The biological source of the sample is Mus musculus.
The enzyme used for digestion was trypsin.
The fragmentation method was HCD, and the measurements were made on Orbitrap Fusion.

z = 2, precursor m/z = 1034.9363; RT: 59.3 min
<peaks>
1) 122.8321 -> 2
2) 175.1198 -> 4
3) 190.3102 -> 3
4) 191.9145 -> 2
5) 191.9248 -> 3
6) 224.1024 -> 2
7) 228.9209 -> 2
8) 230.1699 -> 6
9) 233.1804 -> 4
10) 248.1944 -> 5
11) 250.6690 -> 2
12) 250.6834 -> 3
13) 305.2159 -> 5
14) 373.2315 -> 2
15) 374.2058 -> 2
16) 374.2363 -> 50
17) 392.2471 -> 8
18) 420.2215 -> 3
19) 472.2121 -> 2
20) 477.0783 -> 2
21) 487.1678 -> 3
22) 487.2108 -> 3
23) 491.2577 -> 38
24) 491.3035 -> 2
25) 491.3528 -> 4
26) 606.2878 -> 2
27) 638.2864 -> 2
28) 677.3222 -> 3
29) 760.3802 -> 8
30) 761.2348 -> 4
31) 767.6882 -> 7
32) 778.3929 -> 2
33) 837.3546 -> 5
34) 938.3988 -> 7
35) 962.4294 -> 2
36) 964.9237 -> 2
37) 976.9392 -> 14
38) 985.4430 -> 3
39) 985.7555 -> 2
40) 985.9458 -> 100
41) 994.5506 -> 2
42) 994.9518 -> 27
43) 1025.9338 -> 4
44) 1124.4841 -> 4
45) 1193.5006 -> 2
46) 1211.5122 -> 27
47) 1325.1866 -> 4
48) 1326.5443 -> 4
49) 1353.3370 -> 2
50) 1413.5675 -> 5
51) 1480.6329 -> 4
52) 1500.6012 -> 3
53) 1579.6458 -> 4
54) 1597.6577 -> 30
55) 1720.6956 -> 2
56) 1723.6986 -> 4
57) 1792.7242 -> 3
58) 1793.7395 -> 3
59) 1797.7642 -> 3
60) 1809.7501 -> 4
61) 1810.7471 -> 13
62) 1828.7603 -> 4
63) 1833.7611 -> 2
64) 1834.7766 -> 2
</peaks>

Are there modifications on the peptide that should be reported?
Affirmative: a TMTpro tag on the N-terminus, phosphorylation on S1 and carbamidomethylation on C9.

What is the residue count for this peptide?
Peptide length = 16 residues.

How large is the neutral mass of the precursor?
2067.858 Da, i.e. (m/z − 1.00728) × 2.

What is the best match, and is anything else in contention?
[+304.2071]-S[+79.9663]PSSDSWTC[+57.0215]ADASTGR [very strong]

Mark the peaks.
precursor-H3PO4++ at 985.9458; y5 at 491.2577; y15 at 1597.6577; y11 at 1211.5122; b5-H3PO4 at 760.3802; y9 at 938.3988; y13 at 1413.5675; tag ion at 305.2159; y8 at 837.3546; b11-H3PO4 at 1480.6329; y1 at 175.1198; y15-H2O at 1579.6458; y10 at 1124.4841; y12 at 1326.5443; precursor-H2O++ at 1025.9338; y14 at 1500.6012; y4 at 420.2215; y7 at 677.3222; y6 at 606.2878; b1 at 472.2121; y11-H2O at 1193.5006; b3-H2O at 638.2864

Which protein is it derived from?
ADP-ribosylation factor GTPase-activating protein 1 (Arfgap1, Q9EPJ9), residues 342 to 357.